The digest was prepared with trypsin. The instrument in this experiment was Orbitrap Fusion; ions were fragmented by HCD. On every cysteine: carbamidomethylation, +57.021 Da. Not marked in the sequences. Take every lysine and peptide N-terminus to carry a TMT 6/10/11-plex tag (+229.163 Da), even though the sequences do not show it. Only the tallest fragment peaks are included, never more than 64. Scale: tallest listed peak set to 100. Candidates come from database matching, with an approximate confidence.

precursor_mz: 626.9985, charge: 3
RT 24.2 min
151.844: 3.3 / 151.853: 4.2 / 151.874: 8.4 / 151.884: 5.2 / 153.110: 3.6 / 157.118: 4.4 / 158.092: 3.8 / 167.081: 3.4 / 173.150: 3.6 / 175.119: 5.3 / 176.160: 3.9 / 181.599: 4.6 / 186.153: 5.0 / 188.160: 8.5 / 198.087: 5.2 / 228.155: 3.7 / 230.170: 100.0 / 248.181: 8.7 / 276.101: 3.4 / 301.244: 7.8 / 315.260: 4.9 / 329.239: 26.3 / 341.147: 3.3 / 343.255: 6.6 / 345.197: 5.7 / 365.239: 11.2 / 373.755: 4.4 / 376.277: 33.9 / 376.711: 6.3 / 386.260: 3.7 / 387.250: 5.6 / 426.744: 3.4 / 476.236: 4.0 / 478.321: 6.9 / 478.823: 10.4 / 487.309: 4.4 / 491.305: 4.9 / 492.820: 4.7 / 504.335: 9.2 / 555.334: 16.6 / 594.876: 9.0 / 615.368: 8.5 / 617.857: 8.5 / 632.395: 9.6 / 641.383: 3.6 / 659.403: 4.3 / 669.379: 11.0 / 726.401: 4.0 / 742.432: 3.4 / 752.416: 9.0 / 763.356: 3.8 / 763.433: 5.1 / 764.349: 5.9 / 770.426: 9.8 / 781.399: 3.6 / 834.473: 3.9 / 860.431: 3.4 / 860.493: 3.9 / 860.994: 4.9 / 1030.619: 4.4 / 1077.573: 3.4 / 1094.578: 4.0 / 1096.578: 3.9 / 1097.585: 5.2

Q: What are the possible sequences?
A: VPENTM(ox)QAMQQK
Confidence: 0.99

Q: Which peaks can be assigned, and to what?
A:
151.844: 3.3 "unknown" / 151.853: 4.2 "unknown" / 151.874: 8.4 "unknown" / 151.884: 5.2 "unknown" / 153.110: 3.6 "unknown" / 157.118: 4.4 "unknown" / 158.092: 3.8 "unknown" / 167.081: 3.4 "unknown" / 173.150: 3.6 "unknown" / 175.119: 5.3 "unknown" / 176.160: 3.9 "unknown" / 181.599: 4.6 "unknown" / 186.153: 5.0 "unknown" / 188.160: 8.5 "unknown" / 198.087: 5.2 "unknown" / 228.155: 3.7 "unknown" / 230.170: 100.0 "whole tag" / 248.181: 8.7 "unknown" / 276.101: 3.4 "unknown" / 301.244: 7.8 "a1" / 315.260: 4.9 "unknown" / 329.239: 26.3 "b1" / 341.147: 3.3 "internal-PEN" / 343.255: 6.6 "unknown" / 345.197: 5.7 "unknown" / 365.239: 11.2 "unknown" / 373.755: 4.4 "unknown" / 376.277: 33.9 "y1" / 376.711: 6.3 "unknown" / 386.260: 3.7 "unknown" / 387.250: 5.6 "unknown" / 426.744: 3.4 "unknown" / 476.236: 4.0 "unknown" / 478.321: 6.9 "unknown" / 478.823: 10.4 "unknown" / 487.309: 4.4 "y2-NH3" / 491.305: 4.9 "unknown" / 492.820: 4.7 "unknown" / 504.335: 9.2 "y2" / 555.334: 16.6 "b3" / 594.876: 9.0 "unknown" / 615.368: 8.5 "y3-NH3" / 617.857: 8.5 "unknown" / 632.395: 9.6 "y3" / 641.383: 3.6 "a4" / 659.403: 4.3 "unknown" / 669.379: 11.0 "b4" / 726.401: 4.0 "unknown" / 742.432: 3.4 "a5" / 752.416: 9.0 "b5-H2O" / 763.356: 3.8 "unknown" / 763.433: 5.1 "y4" / 764.349: 5.9 "unknown" / 770.426: 9.8 "b5" / 781.399: 3.6 "unknown" / 834.473: 3.9 "y5" / 860.431: 3.4 "unknown" / 860.493: 3.9 "unknown" / 860.994: 4.9 "unknown" / 1030.619: 4.4 "unknown" / 1077.573: 3.4 "unknown" / 1094.578: 4.0 "unknown" / 1096.578: 3.9 "unknown" / 1097.585: 5.2 "unknown"

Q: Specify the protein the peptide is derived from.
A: Alpha-actinin-1 (Actn1, Q9Z1P2), residues 301 to 312 (shared; other genes: 1).

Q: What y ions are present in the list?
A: y1, y2, y3, y4 and y5.